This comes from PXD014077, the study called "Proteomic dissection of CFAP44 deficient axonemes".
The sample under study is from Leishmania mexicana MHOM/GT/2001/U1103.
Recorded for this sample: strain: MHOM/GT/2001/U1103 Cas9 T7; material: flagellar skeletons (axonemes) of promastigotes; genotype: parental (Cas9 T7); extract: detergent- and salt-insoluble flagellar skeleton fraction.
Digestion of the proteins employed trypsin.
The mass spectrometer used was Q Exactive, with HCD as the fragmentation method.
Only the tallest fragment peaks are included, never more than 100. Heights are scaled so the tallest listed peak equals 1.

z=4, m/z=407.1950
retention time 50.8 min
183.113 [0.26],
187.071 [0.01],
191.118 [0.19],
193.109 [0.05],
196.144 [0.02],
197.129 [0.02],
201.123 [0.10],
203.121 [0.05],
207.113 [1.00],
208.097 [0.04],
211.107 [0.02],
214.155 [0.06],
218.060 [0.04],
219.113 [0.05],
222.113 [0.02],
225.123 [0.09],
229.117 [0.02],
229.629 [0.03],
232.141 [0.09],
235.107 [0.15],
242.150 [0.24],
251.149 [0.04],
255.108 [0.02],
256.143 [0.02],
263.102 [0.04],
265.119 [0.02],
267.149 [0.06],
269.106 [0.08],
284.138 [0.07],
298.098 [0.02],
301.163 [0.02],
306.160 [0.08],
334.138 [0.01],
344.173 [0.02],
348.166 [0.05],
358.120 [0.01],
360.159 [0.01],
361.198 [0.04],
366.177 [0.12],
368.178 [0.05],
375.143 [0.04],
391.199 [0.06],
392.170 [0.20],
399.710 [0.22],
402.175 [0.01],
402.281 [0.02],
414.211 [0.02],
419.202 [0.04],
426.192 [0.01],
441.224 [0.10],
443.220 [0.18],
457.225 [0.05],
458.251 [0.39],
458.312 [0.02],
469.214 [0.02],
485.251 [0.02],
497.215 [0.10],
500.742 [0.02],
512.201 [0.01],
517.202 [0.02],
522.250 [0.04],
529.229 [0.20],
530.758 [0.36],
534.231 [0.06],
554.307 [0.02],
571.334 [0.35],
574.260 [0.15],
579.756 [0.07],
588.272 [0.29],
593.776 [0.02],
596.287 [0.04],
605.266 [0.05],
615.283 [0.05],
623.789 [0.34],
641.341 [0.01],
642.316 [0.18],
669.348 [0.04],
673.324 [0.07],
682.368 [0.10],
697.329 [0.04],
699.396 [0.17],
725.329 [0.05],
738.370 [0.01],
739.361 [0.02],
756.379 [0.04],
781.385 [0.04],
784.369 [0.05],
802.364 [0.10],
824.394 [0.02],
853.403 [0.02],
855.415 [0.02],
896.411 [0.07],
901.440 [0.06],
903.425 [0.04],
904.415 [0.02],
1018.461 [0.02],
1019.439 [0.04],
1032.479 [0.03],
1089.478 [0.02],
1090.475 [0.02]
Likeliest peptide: EVDLHMVEVMHMR
Match probability: 90%
Monoisotopic mass: 1624.7524 Da
Intensity explained: 13%
Bonds covered: 9 of 12
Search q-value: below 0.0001
Protein match: Chaperonin TCP20 (LMXM_13_1660, E9APJ0)
Position in protein: 187-199
Residues the ladder does not order: E1-V2, D3-L4, M12-R13
Peak annotations: 201.12 [a(2)]; 211.11 [b(2)-H2O]; 222.11 [y(3) 2+]; 229.12 [b(2)]; 306.16 [y(2)]; 426.19 [y(3)-NH3]; 443.22 [y(3)]; 457.23 [b(4)]; 574.26 [y(4)]; 673.32 [y(5)]; 697.33 [a(6)]; 725.33 [b(6)]; 784.37 [y(6)-H2O]; 802.36 [y(6)]; 824.39 [b(7)]; 901.44 [y(7)]; 1032.48 [y(8)]